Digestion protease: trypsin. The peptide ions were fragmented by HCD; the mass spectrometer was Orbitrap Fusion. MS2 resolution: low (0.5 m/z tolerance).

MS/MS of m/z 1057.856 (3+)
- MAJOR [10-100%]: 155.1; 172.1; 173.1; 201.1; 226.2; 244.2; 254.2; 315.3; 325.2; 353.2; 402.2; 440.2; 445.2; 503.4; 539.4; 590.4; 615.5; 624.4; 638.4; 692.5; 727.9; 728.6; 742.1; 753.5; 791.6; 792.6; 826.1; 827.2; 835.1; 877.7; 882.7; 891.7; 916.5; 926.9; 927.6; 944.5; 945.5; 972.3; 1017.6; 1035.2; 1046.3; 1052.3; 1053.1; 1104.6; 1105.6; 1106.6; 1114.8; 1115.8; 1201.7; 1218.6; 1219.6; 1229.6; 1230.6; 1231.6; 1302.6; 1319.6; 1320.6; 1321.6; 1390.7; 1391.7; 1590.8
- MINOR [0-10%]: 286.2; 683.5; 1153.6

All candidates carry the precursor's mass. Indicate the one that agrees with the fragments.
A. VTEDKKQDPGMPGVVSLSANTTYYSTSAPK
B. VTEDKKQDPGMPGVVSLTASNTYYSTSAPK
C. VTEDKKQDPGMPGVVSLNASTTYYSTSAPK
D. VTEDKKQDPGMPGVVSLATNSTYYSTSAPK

D.

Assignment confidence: 99%
Explained peaks: 173.1 is a2; 201.1 is b2; 226.2 is y2-18; 244.2 is y2; 315.3 is y3; 402.2 is y4; 445.2 is b4; 503.4 is y5; 590.4 is y6; 615.5 is b11^2; 683.5 is b6-18 or b13-18^2; 692.5 is b13^2; 742.1 is b14^2; 753.5 is y7; 791.6 is b15^2; 826.1 is b16-18^2; 835.1 is b16^2; 882.7 is b17-18^2; 891.7 is b17^2; 916.5 is y8; 926.9 is b18^2; 944.5 is b8; 945.5 is b8+i; 972.3 is y19^2; 1017.6 is y9; 1052.3 is precursor-18^3; 1104.6 is y10; 1105.6 is y10+i; 1114.8 is y22^2; 1218.6 is y11; 1219.6 is y11+i; 1229.6 is b11; 1230.6 is b11+i; 1302.6 is y12-17; 1319.6 is y12; 1320.6 is y12+i; 1390.7 is y13; 1391.7 is y13+i; 1590.8 is y15